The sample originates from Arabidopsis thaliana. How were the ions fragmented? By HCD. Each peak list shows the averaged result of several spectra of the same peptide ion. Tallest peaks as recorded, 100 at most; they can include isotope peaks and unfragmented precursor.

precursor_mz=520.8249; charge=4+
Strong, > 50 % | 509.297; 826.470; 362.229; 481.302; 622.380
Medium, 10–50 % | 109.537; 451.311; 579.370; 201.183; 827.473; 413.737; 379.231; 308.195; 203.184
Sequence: (+304.21)-GFIFGPPIALAIGAK(+304.21)
Posterior probability: 0.85
Close rivals: another sequence or form, probability 0.15
Modified residues: an iTRAQ 8-plex tag on the N-terminus and an iTRAQ 8-plex tag on K15; Formula: C87[13C]14H162N22[15N]2O22; Share of listed intensity explained: 80%; Cleavages seen: 6 of 14
Fragment annotation:
| m/z | ion |
|---|---|
| 308.20 | int PPI |
| 362.23 | b1 |
| 379.23 | int PPIA |
| 451.31 | y1 |
| 481.30 | a2 |
| 509.30 | b2 |
| 579.37 | y3 |
| 622.38 | b3 |
| 826.47 | b5 |
| 827.47 | b5 iso1 |